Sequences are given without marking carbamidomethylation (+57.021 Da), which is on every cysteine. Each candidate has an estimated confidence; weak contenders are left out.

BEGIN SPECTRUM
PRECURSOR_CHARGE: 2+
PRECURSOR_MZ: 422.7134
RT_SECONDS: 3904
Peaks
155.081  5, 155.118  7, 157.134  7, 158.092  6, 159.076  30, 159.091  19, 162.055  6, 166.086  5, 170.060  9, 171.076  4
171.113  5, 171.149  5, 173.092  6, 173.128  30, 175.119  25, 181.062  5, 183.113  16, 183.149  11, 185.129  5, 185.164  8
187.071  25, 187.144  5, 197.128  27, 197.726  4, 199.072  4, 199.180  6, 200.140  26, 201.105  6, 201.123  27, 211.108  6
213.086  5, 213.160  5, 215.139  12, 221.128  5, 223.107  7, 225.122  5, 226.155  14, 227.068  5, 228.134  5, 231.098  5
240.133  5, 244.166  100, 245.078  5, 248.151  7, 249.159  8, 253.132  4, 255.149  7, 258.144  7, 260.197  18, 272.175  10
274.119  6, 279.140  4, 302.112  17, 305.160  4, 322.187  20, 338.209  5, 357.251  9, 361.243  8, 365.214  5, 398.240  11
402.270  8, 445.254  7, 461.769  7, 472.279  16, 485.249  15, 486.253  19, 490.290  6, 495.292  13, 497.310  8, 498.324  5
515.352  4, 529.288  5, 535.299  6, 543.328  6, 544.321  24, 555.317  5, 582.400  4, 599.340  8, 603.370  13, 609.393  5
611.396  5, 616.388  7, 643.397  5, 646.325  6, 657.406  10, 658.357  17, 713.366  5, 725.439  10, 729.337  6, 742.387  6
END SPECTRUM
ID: GEDWIPK
P(correct): 98%
Modified residues: none | Theoretical neutral mass: 843.4127 Da | Mass error: -0.5 ppm | Measured neutral mass: 843.412 Da
Identified fragments:
- 244.166: y2
- 357.251: y3
- 543.328: y4
- 658.357: y5
- 187.071: b2
- 226.155: y2-H2O
- 159.076: a2
- 159.091: imm. W

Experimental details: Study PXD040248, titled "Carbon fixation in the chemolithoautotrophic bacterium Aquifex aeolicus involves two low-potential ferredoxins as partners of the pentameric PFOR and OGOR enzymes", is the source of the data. This sample is of Aquifex aeolicus origin. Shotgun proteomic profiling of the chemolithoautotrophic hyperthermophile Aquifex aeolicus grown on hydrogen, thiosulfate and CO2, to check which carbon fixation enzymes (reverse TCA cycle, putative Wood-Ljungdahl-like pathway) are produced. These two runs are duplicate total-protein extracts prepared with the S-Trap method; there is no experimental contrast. Peptides were generated by digestion with trypsin. Measured on Q Exactive (HCD).